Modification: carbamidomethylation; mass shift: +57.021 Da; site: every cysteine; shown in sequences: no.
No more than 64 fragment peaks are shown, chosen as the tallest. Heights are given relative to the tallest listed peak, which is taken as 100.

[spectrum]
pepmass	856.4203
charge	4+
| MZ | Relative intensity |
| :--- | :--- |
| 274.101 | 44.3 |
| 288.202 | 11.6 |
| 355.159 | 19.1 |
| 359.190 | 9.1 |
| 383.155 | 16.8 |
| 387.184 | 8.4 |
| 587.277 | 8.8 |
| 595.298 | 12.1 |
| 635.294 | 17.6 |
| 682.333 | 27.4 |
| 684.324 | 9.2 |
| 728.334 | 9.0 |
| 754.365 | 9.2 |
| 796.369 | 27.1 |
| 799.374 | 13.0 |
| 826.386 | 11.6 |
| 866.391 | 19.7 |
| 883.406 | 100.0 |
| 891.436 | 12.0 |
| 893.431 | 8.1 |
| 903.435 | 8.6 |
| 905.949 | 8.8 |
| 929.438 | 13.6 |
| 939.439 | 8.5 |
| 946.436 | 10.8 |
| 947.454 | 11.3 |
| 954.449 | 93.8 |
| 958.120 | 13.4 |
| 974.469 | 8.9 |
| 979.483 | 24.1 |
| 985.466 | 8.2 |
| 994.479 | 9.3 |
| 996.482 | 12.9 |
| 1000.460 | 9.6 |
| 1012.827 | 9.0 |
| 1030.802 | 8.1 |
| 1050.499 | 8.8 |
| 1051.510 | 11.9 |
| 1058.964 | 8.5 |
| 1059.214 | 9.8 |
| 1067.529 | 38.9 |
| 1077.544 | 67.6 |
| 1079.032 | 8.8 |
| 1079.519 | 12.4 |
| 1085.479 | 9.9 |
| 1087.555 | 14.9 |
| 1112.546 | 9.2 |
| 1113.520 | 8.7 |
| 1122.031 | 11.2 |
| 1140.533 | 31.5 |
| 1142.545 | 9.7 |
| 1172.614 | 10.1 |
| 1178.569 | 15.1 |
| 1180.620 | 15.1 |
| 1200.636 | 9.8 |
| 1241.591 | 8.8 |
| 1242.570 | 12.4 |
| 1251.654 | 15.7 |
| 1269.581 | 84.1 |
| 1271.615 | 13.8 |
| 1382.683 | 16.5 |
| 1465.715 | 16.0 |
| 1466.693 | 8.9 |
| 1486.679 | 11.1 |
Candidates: {"SDAIGPREQWEPVFQDGKMALLASNSCFIR": "98%"}
Theoretical neutral mass: 3421.6547 Da | Mass error: -0.8 ppm | Cleavages seen: 17 of 29 | Organism: Mus musculus | Measured neutral mass: 3421.652 Da | Order taken from the database: D2-A3, G5-Q9, P12-V13, Q15-K18, L22-A23, C27-F28, I29-R30
Annotated peaks: 274.101: b(3) | 288.202: y(2) | 359.190: a(4) | 387.184: b(4) | 587.277: int PVFQD | 595.298: y(4) | 635.294: b(11)++ | 682.333: y(5) | 796.369: y(6) | 826.386: int PREQWE | 866.391: y(7)-NH3 | 883.406: y(7) | 905.949: y(16)++ | 954.449: b(9) | 979.483: y(17)++ | 1012.827: y(26)+++ | 1067.529: y(9) | 1077.544: y(19)++ | 1112.546: y(29)+++ | 1113.520: b(20)-NH3++ | 1122.031: b(20)++ | 1140.533: b(10) | 1178.569: b(21)++ | 1180.620: y(10) | 1241.591: a(11) | 1251.654: y(11) | 1269.581: b(11) | 1382.683: y(12) | 1465.715: b(13)

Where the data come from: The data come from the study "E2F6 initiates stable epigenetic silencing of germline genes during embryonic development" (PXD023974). The origin of the sample is Mus musculus. Analysis was carried out on Q Exactive Plus.